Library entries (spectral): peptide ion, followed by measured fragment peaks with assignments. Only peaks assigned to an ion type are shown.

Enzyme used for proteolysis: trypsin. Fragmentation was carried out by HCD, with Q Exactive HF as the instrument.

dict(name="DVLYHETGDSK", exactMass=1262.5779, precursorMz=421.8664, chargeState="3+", mass_to_charge=[187.108,234.145,136.076,110.072,129.102,387.175,147.113,215.102,301.129,468.706,636.284,267.109,130.086,773.344,507.242,216.134,414.213,525.247,618.271,273.134,406.193,378.170,430.174,543.259,239.114,101.108,217.118,249.099,459.702], RelativeIntensity=[100.0,41.7,20.5,19.9,19.5,16.0,11.2,10.5,10.3,10.2,10.0,9.3,8.2,8.0,7.8,6.0,5.9,5.4,3.8,3.1,2.7,2.5,2.5,2.1,2.0,2.0,1.9,1.8,1.6], annotation=["a2","y2","immonium Y","immonium H","y1-18","y7^2","y1","b2","YH internal","y8^2","y6","HE internal","y1-17","y7","y5","y2-18","LYH internal","y9^2","y6-18","YH-28 internal","y4","y7-18^2","YHE internal","LYHE internal","HE-28 internal","immonium K","y2-17","HE-18 internal","y8-18^2"])
P(correct): 99%

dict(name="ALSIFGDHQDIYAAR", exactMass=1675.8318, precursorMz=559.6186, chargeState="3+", mass_to_charge=[120.081,173.128,157.133,646.802,136.076,185.128,201.124,110.072,746.860,487.243,175.119,836.421,1145.521,272.160,703.349,254.148,101.071,158.093,317.192,544.762,480.258,1292.583,708.361,205.097], RelativeIntensity=[100.0,74.3,52.9,26.6,24.5,19.0,16.5,15.0,12.3,12.0,10.2,8.2,7.6,7.3,7.0,6.2,5.7,5.6,5.4,5.3,5.1,4.8,4.6,4.5], annotation=["immonium F","LS-28 internal","a2","y11^2","immonium Y","b2","LS internal","immonium H","y13^2","y8^2","y1","y7","y10","b3","y12^2","b3-18","immonium Q","y1-17","y3","y9^2","y4","y11","y6","FG internal"])
P(correct): 99%

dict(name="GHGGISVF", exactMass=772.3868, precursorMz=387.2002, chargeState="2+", mass_to_charge=[120.081,166.086,195.088,491.235,509.247,110.072,309.130,422.214,167.093,252.109,590.303,394.221,481.251,580.322,608.315,159.112,187.108,265.155,315.166,291.118,365.190], RelativeIntensity=[100.0,75.3,20.0,16.6,13.3,8.6,8.4,6.8,6.8,6.2,5.2,4.6,4.0,3.5,3.3,2.9,1.9,1.3,1.2,1.1,1.1], annotation=["immonium F","y1","b2","b6-18","b6","immonium H","b4","b5","a2","b3","b7-18","a5","a6","a7","b7","SV-28 internal","SV internal","y2","GGIS internal","b4-18","HGGI internal"])
P(correct): 99%